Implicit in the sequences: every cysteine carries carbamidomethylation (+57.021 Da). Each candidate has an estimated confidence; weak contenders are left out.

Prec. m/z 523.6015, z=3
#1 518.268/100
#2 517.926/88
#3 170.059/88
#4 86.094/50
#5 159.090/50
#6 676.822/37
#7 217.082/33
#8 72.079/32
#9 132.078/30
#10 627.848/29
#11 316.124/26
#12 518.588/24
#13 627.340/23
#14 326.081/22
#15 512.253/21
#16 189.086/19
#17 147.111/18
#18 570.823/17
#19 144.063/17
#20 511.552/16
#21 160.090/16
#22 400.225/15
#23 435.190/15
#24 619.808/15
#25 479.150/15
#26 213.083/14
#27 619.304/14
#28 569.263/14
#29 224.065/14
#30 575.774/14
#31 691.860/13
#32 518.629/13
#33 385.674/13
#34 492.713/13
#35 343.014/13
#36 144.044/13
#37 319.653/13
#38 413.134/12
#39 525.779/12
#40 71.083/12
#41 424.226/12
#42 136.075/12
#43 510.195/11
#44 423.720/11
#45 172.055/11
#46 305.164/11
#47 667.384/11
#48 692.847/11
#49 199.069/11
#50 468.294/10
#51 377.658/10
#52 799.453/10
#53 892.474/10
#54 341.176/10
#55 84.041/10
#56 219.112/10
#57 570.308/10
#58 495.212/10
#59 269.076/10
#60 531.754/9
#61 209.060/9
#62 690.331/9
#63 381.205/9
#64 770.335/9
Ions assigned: 147.111 -> y1; 799.453 -> y7; 400.225 -> y7 2+; 570.308 -> y10 2+; 627.340 -> y11 2+; 691.860 -> y12 2+; 316.124 -> b2; 770.335 -> b6; 385.674 -> b6 2+; 413.134 -> b3-NH3; 510.195 -> b4-NH3; 319.653 -> b5-NH3 2+; 517.926 -> prec-NH3 3+; 341.176 -> PKD internal; 72.079 -> imm(V); 86.094 -> imm(L/I); 159.090 -> imm(W)
Peptide: WENPKDPDEVLVK - 90%
Cleavages seen: 5 of 12; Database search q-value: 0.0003; Protein: peptidylprolyl isomerase (L484_015821, W9RDP0)

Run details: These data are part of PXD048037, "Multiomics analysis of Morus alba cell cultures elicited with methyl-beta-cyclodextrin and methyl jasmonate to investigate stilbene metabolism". Sample species: Morus alba. Sample conditions: material: suspension culture cells; extract: total protein, phenol extraction, tryptic digest; treatment: control (unelicited); time: 72 h. Peptides were produced with trypsin as the protease. Spectra from 6550 iFunnel Q-TOF LC/MS, fragmentation method CID.